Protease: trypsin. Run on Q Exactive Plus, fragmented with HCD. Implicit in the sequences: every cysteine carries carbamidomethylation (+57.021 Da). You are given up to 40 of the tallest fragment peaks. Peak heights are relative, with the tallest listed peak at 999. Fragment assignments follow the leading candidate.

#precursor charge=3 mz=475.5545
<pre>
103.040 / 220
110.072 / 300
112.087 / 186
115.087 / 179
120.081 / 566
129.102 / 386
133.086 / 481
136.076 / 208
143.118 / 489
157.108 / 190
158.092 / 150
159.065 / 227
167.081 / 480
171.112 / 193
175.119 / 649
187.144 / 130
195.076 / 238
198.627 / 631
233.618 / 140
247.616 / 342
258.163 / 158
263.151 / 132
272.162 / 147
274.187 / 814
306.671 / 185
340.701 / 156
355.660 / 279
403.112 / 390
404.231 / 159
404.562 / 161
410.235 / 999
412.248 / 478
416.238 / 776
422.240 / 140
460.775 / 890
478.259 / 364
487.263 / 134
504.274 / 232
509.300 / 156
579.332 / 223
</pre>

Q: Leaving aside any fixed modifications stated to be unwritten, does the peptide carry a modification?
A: Yes, namely phosphorylation on T3 and phosphorylation on S5.

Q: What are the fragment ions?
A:
ion	m/z
y(1)+ +R	175.119
y(2)+ +V	274.187
y(4)+ +TE	504.274
b(2)++ +RR	157.108
b(3)++ +T[+79.9663]	247.616
y(1)-NH3+	158.092
b(3)-H3PO4++	198.627
b(4)-H3PO4++	272.162
b(5)-H3PO4++	355.660
imm. R-NH3	112.087
imm. F	120.081

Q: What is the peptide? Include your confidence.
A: RRT[+79.9663]FS[+79.9663]LTEVR
Probability: 98%

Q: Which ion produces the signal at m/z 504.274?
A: The peak at m/z 504.274 comes from y(4)+, that is, the last 4 residues (TEVR), charge 1+.

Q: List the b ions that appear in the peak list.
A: b2 and b3.